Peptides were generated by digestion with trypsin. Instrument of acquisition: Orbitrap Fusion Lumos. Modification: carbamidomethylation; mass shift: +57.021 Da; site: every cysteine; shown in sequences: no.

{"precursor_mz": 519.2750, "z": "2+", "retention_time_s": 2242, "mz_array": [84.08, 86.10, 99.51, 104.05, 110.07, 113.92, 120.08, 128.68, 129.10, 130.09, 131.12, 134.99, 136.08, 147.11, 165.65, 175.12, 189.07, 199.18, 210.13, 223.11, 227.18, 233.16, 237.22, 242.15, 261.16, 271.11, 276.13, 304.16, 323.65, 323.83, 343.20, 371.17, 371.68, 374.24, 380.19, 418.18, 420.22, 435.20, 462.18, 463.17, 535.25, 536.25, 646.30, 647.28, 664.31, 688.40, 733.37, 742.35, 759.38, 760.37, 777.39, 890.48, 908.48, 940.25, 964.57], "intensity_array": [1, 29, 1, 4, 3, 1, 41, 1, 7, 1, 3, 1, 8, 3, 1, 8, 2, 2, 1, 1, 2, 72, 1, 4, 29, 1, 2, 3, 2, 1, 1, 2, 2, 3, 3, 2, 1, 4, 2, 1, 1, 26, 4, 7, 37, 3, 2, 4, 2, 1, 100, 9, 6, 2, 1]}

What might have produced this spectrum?
FILQTMER
Posterior probability: 99%

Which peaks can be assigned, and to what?
86.10 -> imm. L/I; 104.05 -> imm. M; 120.08 -> imm. F; 175.12 -> y1; 199.18 -> internal-IL-28; 227.18 -> internal-IL; 233.16 -> a2; 242.15 -> internal-LQ; 261.16 -> b2; 304.16 -> y2; 323.65 -> y5-18(2+); 343.20 -> internal-LQT; 374.24 -> b3; 380.19 -> y6-18(2+); 418.18 -> y3-17; 435.20 -> y3; 536.25 -> y4; 646.30 -> y5-18; 647.28 -> y5-17; 664.31 -> y5; 759.38 -> y6-18; 760.37 -> y6-17; 777.39 -> y6; 890.48 -> y7

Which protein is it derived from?
Glycosyltransferase family 1 protein (CTM62_01165, A0A2D3L4G8), residues 128 to 135 (other genes whose proteins hold it: 1).

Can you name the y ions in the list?
y1, y2, y3, y4, y5, y6 and y7.

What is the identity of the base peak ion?
m/z 777.39: y6, the last 6 residues (LQTMER), charge 1+.